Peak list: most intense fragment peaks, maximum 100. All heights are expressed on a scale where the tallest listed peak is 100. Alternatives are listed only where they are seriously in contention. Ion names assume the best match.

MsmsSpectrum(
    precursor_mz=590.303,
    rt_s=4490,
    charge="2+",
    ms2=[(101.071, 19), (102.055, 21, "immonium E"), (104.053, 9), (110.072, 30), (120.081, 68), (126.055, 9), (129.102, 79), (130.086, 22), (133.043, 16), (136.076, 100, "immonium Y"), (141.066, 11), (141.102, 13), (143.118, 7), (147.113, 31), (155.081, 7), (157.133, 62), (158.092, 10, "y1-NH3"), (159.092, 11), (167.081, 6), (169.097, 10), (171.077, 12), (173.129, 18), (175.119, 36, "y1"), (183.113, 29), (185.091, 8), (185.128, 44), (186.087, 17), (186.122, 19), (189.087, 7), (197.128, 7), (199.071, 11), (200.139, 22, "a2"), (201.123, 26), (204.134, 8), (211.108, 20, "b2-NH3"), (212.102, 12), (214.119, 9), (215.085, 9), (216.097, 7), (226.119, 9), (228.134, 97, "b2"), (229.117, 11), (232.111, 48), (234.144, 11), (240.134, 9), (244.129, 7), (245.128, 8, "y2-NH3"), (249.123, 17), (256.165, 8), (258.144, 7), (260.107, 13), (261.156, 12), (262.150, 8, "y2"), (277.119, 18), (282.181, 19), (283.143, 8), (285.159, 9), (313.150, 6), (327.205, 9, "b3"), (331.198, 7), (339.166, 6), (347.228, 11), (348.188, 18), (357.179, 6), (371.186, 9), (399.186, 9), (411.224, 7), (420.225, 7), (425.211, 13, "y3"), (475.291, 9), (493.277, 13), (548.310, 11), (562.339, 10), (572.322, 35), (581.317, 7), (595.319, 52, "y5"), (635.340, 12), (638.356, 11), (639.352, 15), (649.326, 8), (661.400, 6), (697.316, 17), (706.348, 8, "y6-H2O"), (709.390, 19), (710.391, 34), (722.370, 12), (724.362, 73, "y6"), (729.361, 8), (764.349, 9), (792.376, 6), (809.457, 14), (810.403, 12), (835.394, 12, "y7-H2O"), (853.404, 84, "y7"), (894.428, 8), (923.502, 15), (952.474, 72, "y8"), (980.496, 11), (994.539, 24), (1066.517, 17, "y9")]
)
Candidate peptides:
1. LNVEEGLYSR, probability 0.99
Mods: none | Share of listed intensity explained: 34% | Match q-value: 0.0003 | Organism: Mus musculus | Stretches of unproven order: G6-L7

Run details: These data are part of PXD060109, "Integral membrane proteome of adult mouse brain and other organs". The sample material stems from Mus musculus. Sample conditions: genotype: wild type; material: intestine; extract: integral membrane fraction (carbonate-extracted); time: adult. Proteolytic enzyme: trypsin.